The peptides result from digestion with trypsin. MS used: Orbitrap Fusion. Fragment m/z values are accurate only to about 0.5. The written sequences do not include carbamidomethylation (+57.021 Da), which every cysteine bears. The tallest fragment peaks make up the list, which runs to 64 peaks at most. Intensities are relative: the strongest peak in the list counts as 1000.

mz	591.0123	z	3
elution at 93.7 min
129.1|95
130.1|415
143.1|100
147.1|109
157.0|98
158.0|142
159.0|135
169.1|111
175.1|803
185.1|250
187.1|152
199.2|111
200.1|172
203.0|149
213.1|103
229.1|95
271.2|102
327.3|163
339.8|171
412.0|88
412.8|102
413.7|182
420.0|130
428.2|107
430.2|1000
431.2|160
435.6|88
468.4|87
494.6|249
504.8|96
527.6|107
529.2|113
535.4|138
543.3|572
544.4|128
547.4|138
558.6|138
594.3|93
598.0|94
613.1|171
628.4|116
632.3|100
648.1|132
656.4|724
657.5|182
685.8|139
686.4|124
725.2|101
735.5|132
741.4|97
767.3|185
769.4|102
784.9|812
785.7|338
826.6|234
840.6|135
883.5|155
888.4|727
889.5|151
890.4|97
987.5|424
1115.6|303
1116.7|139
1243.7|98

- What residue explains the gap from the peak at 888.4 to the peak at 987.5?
  Observed 99.1, residue mass 99.1, matched to valine (V).

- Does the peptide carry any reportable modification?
  No, there is none to report.

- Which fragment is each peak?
  y(1)+ 175.1, y(4)+ 430.2, y(5)+ 543.3, y(6)+ 656.4, y(8)+ 883.5, y(14)++ 784.9, b(2)+ 203.0, b(5)+ 529.2, b(8)+ 888.4, b(9)+ 987.5, b(10)+ 1115.6, y(1)-H2O+ 157.0, y(1)-NH3+ 158.0, y(2)-NH3+ 271.2, y(15)-H2O++ 826.6, b(2)-H2O+ 185.1, y(4)+ 13C 431.2, y(5)+ 13C 544.4, y(6)+ 13C 657.5, b(8)+ 13C 889.5, b(10)+ 13C 1116.7

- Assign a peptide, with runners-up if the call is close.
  {"TTGLRPFDVQLLAALR": "99%"}

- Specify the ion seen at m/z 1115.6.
  You are looking at b(10)+ at m/z 1115.6, which corresponds to the first 10 residues (TTGLRPFDVQ), charge 1+.

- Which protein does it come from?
  Protein translocase subunit SecA 2 (secA2, A0QYG9), residues 85 to 100.

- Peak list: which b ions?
  b2, b5, b8, b9 and b10.

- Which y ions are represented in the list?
  y1, y4, y5, y6, y8 and y14.